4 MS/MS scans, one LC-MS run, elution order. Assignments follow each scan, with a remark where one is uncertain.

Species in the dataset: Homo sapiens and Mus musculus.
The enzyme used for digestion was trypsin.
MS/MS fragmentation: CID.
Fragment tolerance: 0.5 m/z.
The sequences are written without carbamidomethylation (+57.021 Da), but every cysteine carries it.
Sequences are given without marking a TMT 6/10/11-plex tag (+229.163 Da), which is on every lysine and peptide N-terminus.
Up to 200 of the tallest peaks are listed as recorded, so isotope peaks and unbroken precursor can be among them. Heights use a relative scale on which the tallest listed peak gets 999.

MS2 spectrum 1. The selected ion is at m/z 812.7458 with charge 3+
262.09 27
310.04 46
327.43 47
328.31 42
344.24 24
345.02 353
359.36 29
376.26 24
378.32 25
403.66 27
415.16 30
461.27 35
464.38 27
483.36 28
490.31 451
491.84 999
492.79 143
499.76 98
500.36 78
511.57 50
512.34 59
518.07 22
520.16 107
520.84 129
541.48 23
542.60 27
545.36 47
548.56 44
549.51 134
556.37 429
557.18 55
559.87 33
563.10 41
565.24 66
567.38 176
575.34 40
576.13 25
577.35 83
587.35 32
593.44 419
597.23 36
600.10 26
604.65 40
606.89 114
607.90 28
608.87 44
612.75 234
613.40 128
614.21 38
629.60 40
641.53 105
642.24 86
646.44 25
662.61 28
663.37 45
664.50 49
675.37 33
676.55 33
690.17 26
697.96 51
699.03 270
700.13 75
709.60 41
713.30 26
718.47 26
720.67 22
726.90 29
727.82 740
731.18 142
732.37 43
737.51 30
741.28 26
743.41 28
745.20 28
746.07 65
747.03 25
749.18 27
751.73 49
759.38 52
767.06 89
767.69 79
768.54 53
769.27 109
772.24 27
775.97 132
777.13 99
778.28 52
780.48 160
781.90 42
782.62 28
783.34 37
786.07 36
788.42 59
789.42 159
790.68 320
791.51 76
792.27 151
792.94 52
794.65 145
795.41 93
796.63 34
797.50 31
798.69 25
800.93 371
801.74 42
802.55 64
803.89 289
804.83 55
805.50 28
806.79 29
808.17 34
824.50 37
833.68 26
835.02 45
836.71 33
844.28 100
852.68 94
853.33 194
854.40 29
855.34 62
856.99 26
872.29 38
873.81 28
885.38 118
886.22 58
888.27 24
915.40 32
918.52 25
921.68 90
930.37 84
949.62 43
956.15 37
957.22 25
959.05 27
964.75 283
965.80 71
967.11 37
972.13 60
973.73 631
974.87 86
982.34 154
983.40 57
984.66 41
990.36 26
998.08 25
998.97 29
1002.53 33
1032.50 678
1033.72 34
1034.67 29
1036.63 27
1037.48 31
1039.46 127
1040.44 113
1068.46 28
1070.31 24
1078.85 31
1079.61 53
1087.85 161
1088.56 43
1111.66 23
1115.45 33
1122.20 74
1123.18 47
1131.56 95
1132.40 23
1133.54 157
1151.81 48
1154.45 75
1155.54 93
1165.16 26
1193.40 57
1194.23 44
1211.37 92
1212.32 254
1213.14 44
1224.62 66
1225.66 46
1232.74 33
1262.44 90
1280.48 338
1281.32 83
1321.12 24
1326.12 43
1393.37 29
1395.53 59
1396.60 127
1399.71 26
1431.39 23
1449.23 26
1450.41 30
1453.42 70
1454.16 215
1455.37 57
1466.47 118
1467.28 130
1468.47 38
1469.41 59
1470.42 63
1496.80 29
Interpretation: HISSSQELLGDGPPGPGSPMSR with an M+1 precursor, 99%
Ions assigned:
  491.84 y10^2
  727.82 b12^2
  973.73 b18^2
  490.31 y4
  556.37 b8^2
  699.03 b11^2
  853.33 b15^2
  567.38 b3
  1087.85 b20^2
  982.34 y10
  731.18 y7
  549.51 b3-H2O
  775.97 b13^2
  1039.46 y11
  1396.60 b11
  885.38 y9
  520.16 y11^2
  641.53 b10^2
  499.76 b7^2
  767.06 b13-H2O^2
  930.37 b17^2
  577.35 y5
  1224.62 b9
  788.42 y8
  886.22 y9 isotope
  983.40 y10 isotope
  1225.66 b9 isotope
  732.37 y7 isotope
  1111.66 b8

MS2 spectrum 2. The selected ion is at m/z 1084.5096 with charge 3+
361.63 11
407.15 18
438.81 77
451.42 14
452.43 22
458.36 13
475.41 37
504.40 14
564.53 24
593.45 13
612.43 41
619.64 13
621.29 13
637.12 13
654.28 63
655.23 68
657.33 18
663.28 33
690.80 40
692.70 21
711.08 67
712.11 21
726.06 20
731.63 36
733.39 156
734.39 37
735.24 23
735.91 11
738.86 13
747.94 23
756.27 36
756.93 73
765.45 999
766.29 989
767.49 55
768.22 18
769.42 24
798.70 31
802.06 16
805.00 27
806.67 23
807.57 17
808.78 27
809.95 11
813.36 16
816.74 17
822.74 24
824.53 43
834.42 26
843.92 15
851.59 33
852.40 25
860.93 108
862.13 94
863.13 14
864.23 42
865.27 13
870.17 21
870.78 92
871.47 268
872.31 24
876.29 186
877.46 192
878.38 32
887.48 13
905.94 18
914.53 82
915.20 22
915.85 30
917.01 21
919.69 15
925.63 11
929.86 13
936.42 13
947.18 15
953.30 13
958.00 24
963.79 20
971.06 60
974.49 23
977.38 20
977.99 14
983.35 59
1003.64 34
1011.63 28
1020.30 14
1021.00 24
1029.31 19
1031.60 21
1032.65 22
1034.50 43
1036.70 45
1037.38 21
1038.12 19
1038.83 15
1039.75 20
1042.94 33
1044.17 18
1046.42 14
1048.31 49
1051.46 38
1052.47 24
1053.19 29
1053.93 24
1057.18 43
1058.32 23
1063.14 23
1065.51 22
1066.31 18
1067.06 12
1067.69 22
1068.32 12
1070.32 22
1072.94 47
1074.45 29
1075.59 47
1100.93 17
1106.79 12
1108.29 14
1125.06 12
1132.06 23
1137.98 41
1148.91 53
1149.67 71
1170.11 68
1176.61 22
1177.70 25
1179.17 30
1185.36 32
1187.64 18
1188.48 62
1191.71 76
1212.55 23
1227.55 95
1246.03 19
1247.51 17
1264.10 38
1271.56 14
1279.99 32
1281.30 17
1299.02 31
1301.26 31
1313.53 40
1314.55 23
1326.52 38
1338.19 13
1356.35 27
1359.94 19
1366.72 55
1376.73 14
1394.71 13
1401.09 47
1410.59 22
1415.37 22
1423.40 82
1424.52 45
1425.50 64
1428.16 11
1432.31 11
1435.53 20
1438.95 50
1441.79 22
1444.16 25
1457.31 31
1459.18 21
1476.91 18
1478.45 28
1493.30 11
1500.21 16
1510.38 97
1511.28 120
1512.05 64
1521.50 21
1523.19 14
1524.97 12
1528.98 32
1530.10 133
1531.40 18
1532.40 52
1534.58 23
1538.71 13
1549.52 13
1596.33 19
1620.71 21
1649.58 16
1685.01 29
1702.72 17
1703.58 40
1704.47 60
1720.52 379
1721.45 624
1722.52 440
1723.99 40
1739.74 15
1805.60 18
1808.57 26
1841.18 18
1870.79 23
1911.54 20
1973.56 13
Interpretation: no confident match

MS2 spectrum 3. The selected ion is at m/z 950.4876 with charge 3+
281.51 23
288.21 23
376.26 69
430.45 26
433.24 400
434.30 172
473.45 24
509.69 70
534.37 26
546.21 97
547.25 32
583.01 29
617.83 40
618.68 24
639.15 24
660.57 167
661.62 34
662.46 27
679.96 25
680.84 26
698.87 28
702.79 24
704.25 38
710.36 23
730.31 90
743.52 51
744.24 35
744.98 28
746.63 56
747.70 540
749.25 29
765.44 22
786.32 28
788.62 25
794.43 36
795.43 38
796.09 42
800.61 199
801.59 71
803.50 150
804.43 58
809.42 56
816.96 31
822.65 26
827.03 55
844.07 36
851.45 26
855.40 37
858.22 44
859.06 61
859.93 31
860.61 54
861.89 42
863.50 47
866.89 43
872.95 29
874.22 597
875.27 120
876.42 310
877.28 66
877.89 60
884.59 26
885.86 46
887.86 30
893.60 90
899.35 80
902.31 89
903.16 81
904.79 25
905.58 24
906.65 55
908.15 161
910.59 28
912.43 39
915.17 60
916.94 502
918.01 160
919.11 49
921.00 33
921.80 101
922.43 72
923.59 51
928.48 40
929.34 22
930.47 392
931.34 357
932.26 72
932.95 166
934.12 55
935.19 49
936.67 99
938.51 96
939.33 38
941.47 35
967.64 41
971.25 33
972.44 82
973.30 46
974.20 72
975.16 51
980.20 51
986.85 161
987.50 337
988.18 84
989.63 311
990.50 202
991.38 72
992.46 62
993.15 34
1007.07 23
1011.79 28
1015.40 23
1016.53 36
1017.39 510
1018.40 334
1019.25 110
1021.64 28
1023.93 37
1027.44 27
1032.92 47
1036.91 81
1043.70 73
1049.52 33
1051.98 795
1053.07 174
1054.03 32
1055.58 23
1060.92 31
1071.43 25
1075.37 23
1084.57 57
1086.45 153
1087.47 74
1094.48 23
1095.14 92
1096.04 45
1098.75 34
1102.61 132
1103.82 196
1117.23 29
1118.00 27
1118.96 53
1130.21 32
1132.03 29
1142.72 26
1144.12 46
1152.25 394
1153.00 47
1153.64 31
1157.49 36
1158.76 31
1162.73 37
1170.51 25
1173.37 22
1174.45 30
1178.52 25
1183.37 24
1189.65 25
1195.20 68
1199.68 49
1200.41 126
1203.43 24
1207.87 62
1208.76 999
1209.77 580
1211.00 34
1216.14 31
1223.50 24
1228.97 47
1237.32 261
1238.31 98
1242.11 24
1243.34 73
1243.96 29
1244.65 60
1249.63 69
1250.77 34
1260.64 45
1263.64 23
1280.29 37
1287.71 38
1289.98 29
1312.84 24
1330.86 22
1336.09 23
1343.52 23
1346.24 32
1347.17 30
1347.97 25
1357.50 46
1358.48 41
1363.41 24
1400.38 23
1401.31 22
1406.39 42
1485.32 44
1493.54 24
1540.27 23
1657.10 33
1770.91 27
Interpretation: SHYADVDPENQNFLLESNLGK with an M+1 precursor, 40%; SHYADVDPEN(+0.98)QNFLLESNLGK, 20%; SHYADVDPENQN(+0.98)FLLESNLGK, 15%; SHYADVDPENQ(+0.98)NFLLESNLGK, 5%
Ions assigned (first sequence):
  1208.76 b19^2
  1051.98 b16^2
  874.22 b13^2
  747.70 y5
  1017.39 b7
  916.94 y14^2
  433.24 y2
  1152.25 b18^2
  930.47 b14^2
  1018.40 b7 isotope
  989.63 y7
  876.42 y6
  1237.32 b20^2
  990.50 y7 isotope
  800.61 b12^2
  660.57 y4
  986.85 b15^2
  803.50 y12^2 or b5
  1102.61 y8
  921.80 b14-H2O^2 or b14-NH3^2
  546.21 y3
  1095.14 b17^2
  730.31 y5-NH3
  902.31 b6
  972.44 y7-NH3
  376.26 y1
  877.28 y6 isotope
  973.30 y7-NH3 isotope
  661.62 y4 isotope
  547.25 y3 isotope

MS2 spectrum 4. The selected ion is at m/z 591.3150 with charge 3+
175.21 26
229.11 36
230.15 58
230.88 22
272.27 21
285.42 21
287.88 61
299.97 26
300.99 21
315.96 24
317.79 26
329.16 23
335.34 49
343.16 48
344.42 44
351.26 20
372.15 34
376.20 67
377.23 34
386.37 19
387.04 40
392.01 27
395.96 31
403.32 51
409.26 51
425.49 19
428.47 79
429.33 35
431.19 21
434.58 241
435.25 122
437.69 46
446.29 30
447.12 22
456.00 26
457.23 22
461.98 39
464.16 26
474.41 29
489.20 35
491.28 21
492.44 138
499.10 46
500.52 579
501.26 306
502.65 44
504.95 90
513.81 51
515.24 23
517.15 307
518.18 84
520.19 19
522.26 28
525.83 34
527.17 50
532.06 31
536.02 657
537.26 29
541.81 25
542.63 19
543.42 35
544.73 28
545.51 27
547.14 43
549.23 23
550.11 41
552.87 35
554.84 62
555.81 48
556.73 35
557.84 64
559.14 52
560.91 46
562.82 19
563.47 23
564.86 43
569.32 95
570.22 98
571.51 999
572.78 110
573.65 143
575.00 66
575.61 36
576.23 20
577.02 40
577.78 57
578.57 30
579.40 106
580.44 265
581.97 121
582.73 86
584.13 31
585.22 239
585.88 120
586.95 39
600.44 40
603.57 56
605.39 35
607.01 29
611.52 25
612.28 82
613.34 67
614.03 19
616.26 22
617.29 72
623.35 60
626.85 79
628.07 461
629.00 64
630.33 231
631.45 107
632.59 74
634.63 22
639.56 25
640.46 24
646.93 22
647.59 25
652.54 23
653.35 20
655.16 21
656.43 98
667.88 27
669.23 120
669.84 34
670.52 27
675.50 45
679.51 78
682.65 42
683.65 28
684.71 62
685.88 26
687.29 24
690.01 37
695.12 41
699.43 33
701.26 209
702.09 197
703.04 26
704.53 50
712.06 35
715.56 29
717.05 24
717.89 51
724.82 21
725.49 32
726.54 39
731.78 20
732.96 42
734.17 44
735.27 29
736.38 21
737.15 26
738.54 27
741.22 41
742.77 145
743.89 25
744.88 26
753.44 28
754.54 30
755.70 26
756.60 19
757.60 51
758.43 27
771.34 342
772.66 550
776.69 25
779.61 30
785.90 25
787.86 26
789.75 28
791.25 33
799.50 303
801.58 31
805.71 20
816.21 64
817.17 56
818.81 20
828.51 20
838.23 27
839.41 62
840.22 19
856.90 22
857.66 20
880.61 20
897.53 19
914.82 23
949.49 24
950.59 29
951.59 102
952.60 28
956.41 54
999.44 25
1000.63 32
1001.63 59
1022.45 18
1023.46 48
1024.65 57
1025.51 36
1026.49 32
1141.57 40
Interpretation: SPELDPMAALNDIR with an M+1 precursor, 99%
Ions assigned:
  571.51 b9^2
  536.02 b8^2
  772.66 y7
  628.07 b10^2
  771.34 b5
  517.15 y4
  501.26 y9^2
  585.22 parent-H2O^3
  630.33 y5
  701.26 y6
  742.77 b12^2
  631.45 y5 isotope
  656.43 b4
  518.18 y4 isotope
  612.28 y5-H2O
  1141.57 b9
  999.44 b7